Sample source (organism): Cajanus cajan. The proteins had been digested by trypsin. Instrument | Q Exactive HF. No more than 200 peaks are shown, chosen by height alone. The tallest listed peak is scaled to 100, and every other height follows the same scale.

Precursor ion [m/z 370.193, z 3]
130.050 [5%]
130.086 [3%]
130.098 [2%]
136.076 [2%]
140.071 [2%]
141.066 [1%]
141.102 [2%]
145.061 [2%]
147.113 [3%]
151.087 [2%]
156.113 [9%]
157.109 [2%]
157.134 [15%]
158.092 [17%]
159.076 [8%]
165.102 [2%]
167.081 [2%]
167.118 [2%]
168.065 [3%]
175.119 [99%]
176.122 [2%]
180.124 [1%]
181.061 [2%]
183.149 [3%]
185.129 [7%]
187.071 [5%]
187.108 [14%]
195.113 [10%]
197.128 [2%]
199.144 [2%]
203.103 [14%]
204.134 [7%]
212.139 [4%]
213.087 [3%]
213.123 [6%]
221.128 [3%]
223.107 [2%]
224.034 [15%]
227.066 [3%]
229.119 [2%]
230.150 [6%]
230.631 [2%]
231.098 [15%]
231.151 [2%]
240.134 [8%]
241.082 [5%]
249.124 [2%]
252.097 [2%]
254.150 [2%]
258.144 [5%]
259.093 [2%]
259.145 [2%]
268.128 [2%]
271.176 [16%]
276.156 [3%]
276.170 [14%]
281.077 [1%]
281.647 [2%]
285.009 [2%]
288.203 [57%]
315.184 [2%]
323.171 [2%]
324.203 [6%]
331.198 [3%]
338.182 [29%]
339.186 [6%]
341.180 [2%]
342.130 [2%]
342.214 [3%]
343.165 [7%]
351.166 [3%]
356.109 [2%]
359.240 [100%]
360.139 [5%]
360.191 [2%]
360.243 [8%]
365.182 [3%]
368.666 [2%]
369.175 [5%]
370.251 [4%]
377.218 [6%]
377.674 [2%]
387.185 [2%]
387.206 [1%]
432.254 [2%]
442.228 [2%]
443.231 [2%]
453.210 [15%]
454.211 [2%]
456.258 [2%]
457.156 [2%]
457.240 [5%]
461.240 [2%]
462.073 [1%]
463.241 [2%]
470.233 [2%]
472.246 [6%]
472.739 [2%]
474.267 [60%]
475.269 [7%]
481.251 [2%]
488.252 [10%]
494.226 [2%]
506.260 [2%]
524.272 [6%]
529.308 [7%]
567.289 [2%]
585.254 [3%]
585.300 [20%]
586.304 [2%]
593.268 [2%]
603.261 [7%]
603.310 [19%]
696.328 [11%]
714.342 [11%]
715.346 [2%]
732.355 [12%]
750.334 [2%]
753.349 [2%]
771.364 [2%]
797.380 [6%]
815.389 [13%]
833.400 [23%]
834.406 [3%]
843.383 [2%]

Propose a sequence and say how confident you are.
{"FKTEEDAIR": "99%"}

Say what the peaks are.
157.109 y1-H2O, 157.134 internal AI-CO, 158.092 y1-NH3, 159.076 internal DA-CO, 175.119 y1, 176.122 y1 M+1, 180.124 y3(2+), 185.129 internal AI, 187.071 internal DA, 203.103 internal TE-CO, 212.139 internal KT-H2O, 213.087 internal TE-H2O, 230.150 internal KT, 231.098 internal TE, 241.082 internal EE-H2O, 259.093 internal EE, 259.145 b2-NH3, 271.176 y2-NH3, 276.170 b2, 288.203 y2, 342.130 internal TEE-H2O, 342.214 y3-NH3, 359.240 y3, 360.139 internal TEE, 360.191 b3-NH3, 360.243 y3 M+1, 377.218 b3, 456.258 y4-H2O, 457.240 y4-NH3, 472.246 y8-H2O(2+), 472.739 y8-NH3(2+), 474.267 y4, 475.269 y4 M+1, 481.251 y8(2+), 488.252 b4-H2O, 506.260 b4, 585.300 y5-H2O, 586.304 y5-H2O M+1, 603.310 y5, 714.342 y6-H2O, 715.346 y6-H2O M+1, 732.355 y6, 750.334 b6, 815.389 y7-H2O, 833.400 y7, 834.406 y7 M+1

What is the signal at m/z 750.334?
The signal at m/z 750.334 is annotated b6: the first 6 residues (FKTEED), charge 1+.

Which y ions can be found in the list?
y1, y2, y3, y4, y5, y6, y7 and y8.